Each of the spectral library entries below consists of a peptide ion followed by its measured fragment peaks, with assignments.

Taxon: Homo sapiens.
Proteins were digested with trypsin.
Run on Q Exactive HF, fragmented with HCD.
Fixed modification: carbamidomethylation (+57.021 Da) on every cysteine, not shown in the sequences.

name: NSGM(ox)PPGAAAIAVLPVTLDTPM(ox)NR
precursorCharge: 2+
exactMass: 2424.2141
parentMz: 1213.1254
moz: [175.120, 202.083, 259.104, 323.174, 394.211, 406.141, 465.248, 533.252, 570.300, 578.333, 634.300, 649.372, 664.302, 728.306, 748.442, 749.338, 763.489, 799.355, 861.524, 862.480, 870.377, 932.490, 963.454, 978.570, 983.481, 1010.568, 1045.566, 1054.510, 1095.587, 1096.572, 1149.632, 1153.575, 1159.589, 1160.569, 1161.537, 1181.628, 1201.637, 1202.671, 1208.703, 1209.653, 1266.668, 1272.666, 1274.645, 1307.750, 1371.738, 1372.703, 1378.782, 1379.767, 1386.810, 1438.214, 1442.802, 1492.004, 1492.862, 1555.886, 1562.923, 1626.916, 1633.935, 1634.963, 1697.944, 1923.066, 1924.018, 1956.053, 2019.939, 2021.180]
intensity: [7, 9, 14, 11, 19, 19, 18, 12, 10, 26, 37, 14, 7, 13, 17, 10, 11, 9, 22, 10, 11, 9, 10, 37, 19, 100, 8, 9, 35, 19, 7, 11, 88, 48, 14, 9, 11, 11, 15, 9, 8, 38, 7, 9, 20, 11, 17, 14, 7, 7, 35, 7, 7, 15, 8, 16, 10, 7, 17, 8, 9, 8, 11, 10]
ann: ["y1+", "b2+", "b3+", "internal-PPGA", "internal-PPGAA", "b4+", "internal-PPGAAA", "y4+", "y5-CH4SO+", null, "y5+", null, null, "b8+", null, "y6+", null, "b9+", null, null, "b10+", null, "y8+", null, "b11+", "y20++", null, "b12+", "y10-CH4SO+", null, null, "b13+", "y10+", null, null, null, null, null, null, null, "b14+", "y11+", null, null, "y12+", null, "y13-CH4SO+", null, null, null, "y13+", null, null, "y14+", null, "y15+", "y16-CH4SO+", null, "y16+", "y19+", null, null, null, null]
Match probability: 0.99

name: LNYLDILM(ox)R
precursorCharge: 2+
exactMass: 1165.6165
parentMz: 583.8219
moz: [84.045, 84.082, 86.097, 87.056, 102.055, 110.073, 120.082, 129.103, 130.086, 136.076, 143.119, 147.114, 171.114, 173.129, 175.121, 183.113, 187.109, 199.182, 200.140, 201.124, 211.109, 219.149, 225.160, 228.135, 229.127, 247.143, 249.161, 250.118, 258.151, 270.183, 280.167, 313.157, 314.160, 318.186, 319.185, 333.178, 346.179, 379.230, 390.253, 391.198, 392.190, 407.229, 418.239, 435.242, 436.238, 459.266, 484.330, 548.330, 566.309, 599.352, 600.348, 641.390, 663.353, 664.347, 692.329, 712.446, 759.443, 776.431, 841.519, 875.500, 939.510, 940.495, 989.540, 1053.522]
intensity: [4, 7, 100, 4, 6, 8, 27, 10, 4, 16, 11, 7, 21, 5, 11, 10, 3, 6, 4, 8, 10, 8, 6, 35, 4, 7, 5, 4, 3, 20, 7, 15, 19, 3, 3, 3, 9, 3, 4, 7, 3, 4, 3, 4, 3, 7, 9, 8, 3, 18, 6, 6, 26, 5, 4, 15, 3, 16, 3, 19, 12, 7, 4, 3]
ann: [null, null, "Imm-L/I", "Imm-N", null, null, null, null, null, "Imm-Y", null, null, null, null, "y1+", null, null, null, "a2+", null, "b2-NH3+", null, null, "b2+", null, null, null, null, null, null, null, null, null, null, null, null, null, null, null, "b3+", null, null, null, "y3+", null, null, "y4-CH4SO+", "y4+", null, "y5-CH4SO+", null, null, "y5+", null, null, null, null, "y6+", null, "y7-CH4SO+", "y7+", null, "y8-CH4SO+", "y8+"]
Match probability: 0.99

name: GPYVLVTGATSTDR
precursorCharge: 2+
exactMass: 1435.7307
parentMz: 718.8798
moz: [101.072, 102.056, 110.072, 120.082, 127.087, 129.103, 130.087, 136.077, 143.119, 147.114, 155.082, 156.078, 159.093, 171.078, 173.129, 175.120, 201.125, 205.098, 213.162, 216.100, 233.130, 235.149, 244.095, 246.157, 261.124, 263.141, 288.135, 290.151, 316.133, 318.146, 360.192, 372.183, 389.224, 397.145, 403.234, 417.215, 485.271, 489.278, 501.276, 502.313, 530.301, 579.282, 604.309, 605.315, 613.312, 629.352, 650.321, 687.359, 700.382, 701.363, 707.336, 709.364, 710.363, 733.358, 769.387, 808.383, 832.422, 846.419, 907.454, 931.493, 1001.532, 1020.538, 1119.596, 1174.585]
intensity: [19, 7, 22, 33, 20, 24, 7, 47, 15, 16, 35, 9, 8, 8, 30, 100, 17, 7, 7, 8, 9, 14, 8, 28, 10, 9, 9, 16, 9, 49, 7, 8, 25, 10, 7, 20, 9, 7, 10, 16, 14, 9, 9, 10, 8, 9, 9, 8, 9, 12, 38, 12, 12, 13, 7, 65, 20, 9, 56, 9, 11, 51, 15, 9]
ann: [null, null, null, null, "a2+", null, null, "Imm-Y", null, null, "b2+", null, null, null, "internal-VT-CO", "y1+", "internal-VT", null, "internal-VL", null, "internal-PY-CO", null, null, null, "internal-PY", "internal-YV", null, "y2+", null, "b3+", "internal-PYV", null, "a4+", null, null, "b4+", null, null, null, null, "b5+", "y5+", null, null, null, null, null, null, null, null, "y7+", null, "prec-NH3++", null, null, "y8+", null, null, "y9+", null, null, "y10+", null, null]
Match probability: 0.99

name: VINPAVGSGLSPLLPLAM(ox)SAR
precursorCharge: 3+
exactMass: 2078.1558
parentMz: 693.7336
moz: [143.119, 147.114, 169.098, 171.113, 175.120, 183.150, 185.165, 187.145, 199.182, 200.143, 201.124, 211.146, 212.104, 212.146, 213.160, 228.135, 249.161, 283.143, 298.176, 318.181, 324.231, 327.207, 381.204, 381.711, 466.243, 487.265, 495.291, 551.265, 556.322, 594.360, 651.354, 664.352, 669.363, 676.354, 695.351, 697.402, 738.403, 761.401, 765.395, 795.433, 810.468, 844.463, 874.497, 875.480, 880.476, 890.515, 891.501, 901.509, 902.489, 915.514, 957.564, 958.536, 961.520, 962.507, 977.553, 978.522, 989.581, 995.536, 1014.555, 1020.612, 1021.599, 1084.618, 1111.646, 1112.618]
intensity: [8, 9, 7, 8, 17, 38, 22, 6, 6, 12, 7, 28, 6, 6, 18, 12, 10, 8, 7, 7, 8, 11, 28, 12, 7, 8, 9, 13, 20, 14, 8, 13, 9, 7, 26, 78, 8, 100, 7, 7, 9, 12, 15, 8, 9, 16, 11, 22, 7, 9, 11, 7, 6, 6, 13, 9, 11, 10, 7, 9, 7, 13, 16, 7]
ann: [null, null, null, null, "y1+", null, "a2+", null, null, null, null, null, null, null, "b2+", "internal-AVG", null, "internal-NPA", "internal-LSP", null, "internal-PLL", "b3+", "y7++", null, null, "y5-CH4SO+", "b5+", "y5+", null, "b6+", null, "y6+", null, null, null, "y7-CH4SO+", "b8+", "y7+", null, "b9+", null, null, "y8+", null, null, "b10-H2O+", "b10-NH3+", null, null, null, null, null, null, null, "b11-H2O+", "b11-NH3+", null, "b11+", null, null, null, "y10+", null, null]
Match probability: 0.99